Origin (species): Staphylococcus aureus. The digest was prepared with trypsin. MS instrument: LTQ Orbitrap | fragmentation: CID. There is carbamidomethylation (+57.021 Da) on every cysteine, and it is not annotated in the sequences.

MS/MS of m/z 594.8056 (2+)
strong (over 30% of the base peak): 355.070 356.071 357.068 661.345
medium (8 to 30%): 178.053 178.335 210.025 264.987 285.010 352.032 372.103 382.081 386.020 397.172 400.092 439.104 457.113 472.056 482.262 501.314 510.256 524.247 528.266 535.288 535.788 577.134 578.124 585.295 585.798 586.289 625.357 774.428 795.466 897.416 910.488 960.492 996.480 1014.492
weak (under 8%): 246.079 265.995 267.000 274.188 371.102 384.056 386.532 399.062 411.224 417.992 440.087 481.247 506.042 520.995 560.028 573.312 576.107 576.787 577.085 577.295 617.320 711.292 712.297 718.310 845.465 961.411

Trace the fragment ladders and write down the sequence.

For precursor m/z 594.8056 and charge 2+: neutral mass 1187.597 Da.

We read the y series from the C-terminus, starting from water plus a proton (19.018):
y2 274.188: +255.170 = a gap that may be R + V (this step gives no order)
y4 501.314: +227.126 = a gap that may be A + R, or L/I + N, or Q + V (this step gives no order)
y5 661.345: +160.031 = C(+57.02)
y6 774.428: +113.083 = L/I
y7 845.465: +71.037 = A
y8 960.492: +115.027 = D
Intact peptide (MH+) less the final y ion: 228.11 = a gap that may be D + L/I, or E + V, or M + P (this step gives no order)

b series, N-terminal residue first, counted from a proton (1.007):
b ion 528.266: +527.259 = a gap (residues unknown)
b ion 1014.492: +486.226 = a gap (residues unknown)
End of the b ladder to MH+ - H2O: 156.10 = R

Given the precursor mass, the b ion at 1014.492 and the y ion at 274.188 break bonds that are 99.07 apart: V

What the steps support is (228.11 Da)DALC(227.126 Da)VR; they leave the rest open. Each L may be isoleucine.

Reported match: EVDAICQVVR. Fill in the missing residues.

EV accounts for the 228.11 gap (calc. 228.111).
QV accounts for the 227.126 gap (calc. 227.127).
Its calculated mass is 1187.597 Da, and the precursor gives 1187.597.

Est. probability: 0.99
Explained peaks:
661.345  y_5
585.798  p-H2O(2+)
510.256  b_5-H2O
774.428  y_6
960.492  y_8
586.289  p-NH3(2+)
528.266  b_5
996.480  b_9-H2O
1014.492  b_9
897.416  b_8-H2O
501.314  y_4
397.172  b_4-H2O
274.188  y_2
845.465  y_7